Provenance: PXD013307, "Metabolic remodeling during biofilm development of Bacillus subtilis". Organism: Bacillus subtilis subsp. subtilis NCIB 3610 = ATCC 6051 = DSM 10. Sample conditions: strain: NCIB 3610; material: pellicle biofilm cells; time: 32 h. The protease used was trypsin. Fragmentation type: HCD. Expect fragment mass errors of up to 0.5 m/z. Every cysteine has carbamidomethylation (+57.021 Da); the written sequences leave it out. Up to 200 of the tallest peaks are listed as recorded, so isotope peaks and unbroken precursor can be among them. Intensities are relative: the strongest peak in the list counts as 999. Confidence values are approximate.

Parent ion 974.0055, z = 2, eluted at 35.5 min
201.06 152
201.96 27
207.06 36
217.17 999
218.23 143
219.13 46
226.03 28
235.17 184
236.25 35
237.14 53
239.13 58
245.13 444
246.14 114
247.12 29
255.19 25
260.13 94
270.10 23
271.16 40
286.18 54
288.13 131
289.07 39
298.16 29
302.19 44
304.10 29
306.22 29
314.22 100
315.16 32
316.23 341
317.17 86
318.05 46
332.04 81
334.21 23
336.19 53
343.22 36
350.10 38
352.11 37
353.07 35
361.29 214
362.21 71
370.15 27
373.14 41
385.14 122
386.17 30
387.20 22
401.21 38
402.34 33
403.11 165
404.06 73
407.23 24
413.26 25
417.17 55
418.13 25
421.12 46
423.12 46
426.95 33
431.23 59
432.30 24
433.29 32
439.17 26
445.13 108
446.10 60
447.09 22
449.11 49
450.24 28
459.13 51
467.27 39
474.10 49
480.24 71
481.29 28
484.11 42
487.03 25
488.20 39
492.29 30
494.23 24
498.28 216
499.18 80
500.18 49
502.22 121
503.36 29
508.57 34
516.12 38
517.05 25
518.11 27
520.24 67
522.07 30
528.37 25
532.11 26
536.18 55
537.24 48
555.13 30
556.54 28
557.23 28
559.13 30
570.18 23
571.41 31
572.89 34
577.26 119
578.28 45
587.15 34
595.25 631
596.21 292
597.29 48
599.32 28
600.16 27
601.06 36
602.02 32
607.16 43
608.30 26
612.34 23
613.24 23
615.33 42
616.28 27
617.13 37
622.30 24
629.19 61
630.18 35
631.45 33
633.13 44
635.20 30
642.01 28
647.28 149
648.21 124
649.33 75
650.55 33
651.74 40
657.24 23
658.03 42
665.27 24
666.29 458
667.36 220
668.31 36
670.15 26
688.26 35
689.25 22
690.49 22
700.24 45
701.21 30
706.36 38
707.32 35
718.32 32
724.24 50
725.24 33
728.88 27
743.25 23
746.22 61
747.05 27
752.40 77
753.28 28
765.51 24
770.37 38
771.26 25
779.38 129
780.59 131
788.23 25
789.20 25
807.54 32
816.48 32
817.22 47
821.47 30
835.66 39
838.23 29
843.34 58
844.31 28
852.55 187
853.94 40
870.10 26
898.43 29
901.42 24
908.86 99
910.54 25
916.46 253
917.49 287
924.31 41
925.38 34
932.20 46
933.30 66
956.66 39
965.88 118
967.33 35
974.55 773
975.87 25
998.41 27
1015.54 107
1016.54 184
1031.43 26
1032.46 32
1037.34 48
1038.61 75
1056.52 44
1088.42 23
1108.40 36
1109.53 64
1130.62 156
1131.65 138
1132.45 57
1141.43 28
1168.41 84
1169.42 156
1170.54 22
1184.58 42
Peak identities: 260.13 -> y2 +LK, 361.29 -> y3 +T, 498.28 -> y4 +H, 595.25 -> y5 +P, 666.29 -> y6 +A, 779.38 -> y7 +I, 916.46 -> y8 +H, 1015.54 -> y9 +V, 1130.62 -> y10 +D, 245.13 -> b2 +MI, 316.23 -> b3 +A, 445.13 -> b4 +E, 647.28 -> b6 +SD, 1031.43 -> b10, 1168.41 -> b11 +H, 577.26 -> y5-H2O, 298.16 -> b3-H2O, 217.17 -> a2, 288.13 -> a3, 362.21 -> y3 isotope, 499.18 -> y4 isotope, 596.21 -> y5 isotope, 667.36 -> y6 isotope, 1131.65 -> y10 isotope
Call: MIAESDVADVHIAPHTLK (confidence 0.99)
Modifications: none
Chemical formula: C85H139N23O27S
Matched intensity: 38%
Bonds covered: 13 of 17
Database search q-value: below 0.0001
Species: Bacillus subtilis
Observed mass: 1945.996 Da
Order taken from the database: M1-I2, S5-D6, V7-A8, L17-K18